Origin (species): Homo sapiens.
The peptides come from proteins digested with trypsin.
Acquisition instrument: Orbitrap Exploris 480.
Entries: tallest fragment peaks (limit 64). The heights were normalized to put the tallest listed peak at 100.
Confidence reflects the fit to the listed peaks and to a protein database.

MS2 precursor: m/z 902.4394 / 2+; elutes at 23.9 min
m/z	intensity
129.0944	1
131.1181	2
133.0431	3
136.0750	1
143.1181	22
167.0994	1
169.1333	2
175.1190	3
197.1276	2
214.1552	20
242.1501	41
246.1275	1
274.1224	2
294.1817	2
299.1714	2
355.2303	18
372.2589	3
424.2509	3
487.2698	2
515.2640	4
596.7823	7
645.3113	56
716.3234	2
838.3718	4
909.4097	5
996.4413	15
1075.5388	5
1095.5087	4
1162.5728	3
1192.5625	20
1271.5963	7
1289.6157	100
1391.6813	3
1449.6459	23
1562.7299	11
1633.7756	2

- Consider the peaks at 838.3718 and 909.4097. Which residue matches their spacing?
  Subtraction gives 71.0379, which matches the residue mass of alanine (A) (71.0371).

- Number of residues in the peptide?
  16 residues in total.

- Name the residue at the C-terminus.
  Arginine, R.

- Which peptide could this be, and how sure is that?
  [Carbamidomethyl]-LALC[Carbamidomethyl]PPVSASC[Carbamidomethyl]SEVTR, probability 0.85; or something unlisted, probability 0.15

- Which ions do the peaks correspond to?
  y1 (175.1190); y7 (838.3718); y8 (909.4097); y9 (996.4413); y10 (1095.5087); y11 (1192.5625); y11++ (596.7823); y12 (1289.6157); y12++ (645.3113); y13 (1449.6459); y14 (1562.7299); y15 (1633.7756); b2 (242.1501); b3 (355.2303); b4 (515.2640); y12-H2O (1271.5963); y13-H2O++ (716.3234); a1 (143.1181); a2 (214.1552); a4 (487.2698); internal PV-CO (169.1333); internal PV (197.1276); internal LC[Carbamidomethyl]-CO (246.1275); internal LC[Carbamidomethyl] (274.1224); internal PPV (294.1817); imm. C(cam) (133.0431)

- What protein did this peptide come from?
  Insulin-like growth factor-binding protein 1 (IGFBP1, P08833), residues 38 to 53.

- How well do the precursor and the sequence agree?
  From the calculated m/z, 902.4400, an error of -0.7 ppm follows.